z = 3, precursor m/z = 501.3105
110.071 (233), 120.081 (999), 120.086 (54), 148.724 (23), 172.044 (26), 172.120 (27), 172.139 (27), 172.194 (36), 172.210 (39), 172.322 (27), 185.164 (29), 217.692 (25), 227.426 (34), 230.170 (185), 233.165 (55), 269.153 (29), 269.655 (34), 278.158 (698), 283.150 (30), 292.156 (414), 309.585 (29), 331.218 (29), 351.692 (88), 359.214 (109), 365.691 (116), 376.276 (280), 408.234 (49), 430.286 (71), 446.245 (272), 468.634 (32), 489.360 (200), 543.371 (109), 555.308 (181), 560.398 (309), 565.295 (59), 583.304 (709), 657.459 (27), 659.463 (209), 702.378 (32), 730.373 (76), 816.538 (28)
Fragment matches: Imm-H 110.071, Imm-F 120.081, cleaved tag 230.170, b3-H2O++ 283.150, b3++ 292.156, a1+ 331.218, b1+ 359.214, b4++ 365.691, y1+ 376.276, b2+ 446.245, y2+ 489.360, y3-NH3+ 543.371, a3+ 555.308, y3+ 560.398, b3-H2O+ 565.295, b3+ 583.304, y4+ 659.463, a4+ 702.378, b4+ 730.373
Top candidate: (tmt)-ESHFIVALK(tmt) (firm)
Error: +1.8 ppm; Cleavages seen: 8 of 8; Source protein: Aurora kinase C (AURKC, Q9UQB9); Location: 64-72; Organism: Homo sapiens; Precursor neutral mass: 1500.910 Da

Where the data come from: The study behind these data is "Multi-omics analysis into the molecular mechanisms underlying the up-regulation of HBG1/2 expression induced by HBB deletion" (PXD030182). Sample origin: Homo sapiens. The protease here was trypsin. MS2 spectra: HCD, acquired on LTQ Orbitrap.